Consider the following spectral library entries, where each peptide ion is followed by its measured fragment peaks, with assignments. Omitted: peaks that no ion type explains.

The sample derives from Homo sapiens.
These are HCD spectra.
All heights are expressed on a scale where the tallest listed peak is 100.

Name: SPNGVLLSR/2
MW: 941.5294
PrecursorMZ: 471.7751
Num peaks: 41
157.098 42 a2
158.093 1 y1-NH3
167.083 3 b2-H2O
172.073 6 internal NG
175.120 11 y1
184.109 5 internal PN-CO
185.093 25 b2
212.105 12 internal PN
245.127 4 y2-NH3
262.153 17 y2
269.126 5 internal PNG
270.185 1 internal GVL
271.142 9 a3
281.126 9 b3-H2O
282.110 10 b3-NH3
299.138 2 b3
339.134 3 b4-NH3
356.158 13 b4
358.212 3 y3-NH3
368.196 4 internal PNGV
370.727 1 y7-H2O++
375.238 32 y3
384.226 1 internal NGVL
419.255 7 y8-H2O++
419.746 12 y8-NH3++
427.233 11 a5
428.259 43 y8++
437.217 3 b5-H2O
438.204 3 b5-NH3
455.227 7 b5
462.769 8 prec-H2O++
463.263 15 prec-NH3++
488.323 100 y4
550.304 1 b6-H2O
568.314 1 b6
587.392 22 y5
644.414 83 y6
741.431 15 y7-NH3
758.456 91 y7
838.491 3 y8-NH3
855.508 3 y8
Assignment confidence: high

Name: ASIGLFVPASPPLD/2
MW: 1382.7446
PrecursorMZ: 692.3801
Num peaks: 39
120.081 5 imm F
157.097 2 internal SP-CO
183.149 3 internal PL-CO
185.092 3 internal SP
195.112 2 internal PP
211.144 6 internal PL
238.119 4 internal PAS-H2O
240.134 2 internal SIG-H2O
247.128 1 y2
254.150 2 b3-H2O
256.129 3 internal PAS
258.145 2 internal SIG
282.145 2 internal SPP
284.197 1 internal IGL
308.197 6 internal PPL
311.173 2 b4-H2O
318.182 7 internal GLF
329.182 3 b4
344.181 15 y3
353.181 2 internal PASP
395.228 4 internal SPPL
417.250 3 internal GLFV
423.225 2 y4-H2O
424.257 4 b5-H2O
441.234 100 y4
510.256 3 y5-H2O
528.266 14 y5
561.337 2 a6
563.318 6 internal PASPPL
571.324 6 b6-H2O
589.332 4 b6
660.407 2 a7
670.393 6 b7-H2O
678.341 3 y7-H2O
688.404 5 b7
696.356 42 y7
795.421 4 y8
925.517 4 b10-H2O
943.530 3 b10
Assignment confidence: high

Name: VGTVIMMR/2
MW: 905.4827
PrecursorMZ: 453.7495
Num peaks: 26
129.102 3 a2
157.098 11 b2
159.076 2 internal GT
173.129 11 internal TV-CO
175.120 9 y1
183.113 12 internal TV-H2O
201.124 11 internal TV
240.135 14 b3-H2O
258.145 16 b3
275.646 1 y4++
306.160 7 y2
325.181 5 y5++
329.219 7 a4
339.204 14 b4-H2O
357.213 5 b4
366.699 21 y6-H2O++
371.229 2 internal GTVI
375.704 5 y6++
395.210 31 y7-H2O++
437.201 37 y3
444.744 56 prec-H2O++
550.286 100 y4
649.354 33 y5
750.400 24 y6
789.413 10 y7-H2O
807.423 49 y7
Assignment confidence: high